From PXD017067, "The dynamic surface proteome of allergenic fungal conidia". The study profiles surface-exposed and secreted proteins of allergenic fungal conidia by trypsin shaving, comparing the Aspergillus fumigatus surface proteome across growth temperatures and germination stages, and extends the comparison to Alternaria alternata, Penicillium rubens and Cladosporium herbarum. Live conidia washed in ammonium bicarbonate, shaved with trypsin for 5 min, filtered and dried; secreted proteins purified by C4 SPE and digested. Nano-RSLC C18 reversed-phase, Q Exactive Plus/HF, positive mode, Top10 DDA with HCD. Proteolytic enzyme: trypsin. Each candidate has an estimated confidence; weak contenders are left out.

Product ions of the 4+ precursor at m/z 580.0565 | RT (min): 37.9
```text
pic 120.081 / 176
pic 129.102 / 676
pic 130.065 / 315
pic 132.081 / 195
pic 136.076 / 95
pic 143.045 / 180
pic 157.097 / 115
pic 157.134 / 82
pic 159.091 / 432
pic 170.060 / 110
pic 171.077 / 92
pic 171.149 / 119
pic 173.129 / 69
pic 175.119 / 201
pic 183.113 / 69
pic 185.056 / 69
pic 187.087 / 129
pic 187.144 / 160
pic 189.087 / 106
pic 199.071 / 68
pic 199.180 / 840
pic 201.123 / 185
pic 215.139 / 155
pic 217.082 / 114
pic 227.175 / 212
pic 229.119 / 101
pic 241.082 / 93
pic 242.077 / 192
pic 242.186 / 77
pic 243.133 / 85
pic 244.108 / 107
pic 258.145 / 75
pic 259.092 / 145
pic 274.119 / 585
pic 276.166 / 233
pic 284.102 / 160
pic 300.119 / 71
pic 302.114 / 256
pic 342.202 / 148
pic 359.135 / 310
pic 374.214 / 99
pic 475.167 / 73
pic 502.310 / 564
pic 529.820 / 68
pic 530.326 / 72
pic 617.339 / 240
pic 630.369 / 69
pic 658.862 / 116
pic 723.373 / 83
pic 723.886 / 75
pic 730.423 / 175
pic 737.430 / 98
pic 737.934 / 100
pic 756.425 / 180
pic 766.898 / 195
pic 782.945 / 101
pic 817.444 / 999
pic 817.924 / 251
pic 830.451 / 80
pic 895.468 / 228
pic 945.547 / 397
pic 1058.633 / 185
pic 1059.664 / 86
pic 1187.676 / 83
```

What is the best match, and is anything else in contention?
LLDWGVTSEEELKSIDKQAR, very high

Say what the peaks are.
{"a2": 199.18, "int. GV-CO": 129.10, "int. DW-CO": 274.12, "y4": 502.31, "imm. W": 159.09, "y8": 945.55, "int. DWG": 359.14, "int. DW": 302.11, "y5": 617.34, "y16++": 895.47, "b2": 227.18, "y1": 175.12, "y13++": 766.90, "int. VT": 201.12, "y9": 1058.63, "y6": 730.42, "int. EL-CO": 215.14, "b3": 342.20, "int. EE": 259.09, "y11++": 658.86, "int. GV": 157.10, "int. SE": 217.08, "int. WG": 244.11, "int. TS": 189.09, "int. LD": 229.12, "y3": 374.21, "int. EE-H2O": 241.08, "int. TS-H2O": 171.08, "int. EL": 243.13, "y10": 1187.68, "int. LK": 242.19, "int. GVT": 258.15, "int. SEEE": 475.17, "y9++ isotope": 530.33, "int. VT-H2O": 183.11, "int. VT-CO": 173.13, "y9++": 529.82, "int. SE-H2O": 199.07}

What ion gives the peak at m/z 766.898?
m/z 766.898, ion y13++, the last 13 residues (SEEELKSIDKQAR), charge 2+.

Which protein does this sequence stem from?
Pyruvate dehydrogenase E1 component subunit alpha (AA0117_g2173, A0A4Q4NRE2, Alternaria alternata), residues 344 to 363; it is shared, with other genes numbering 1.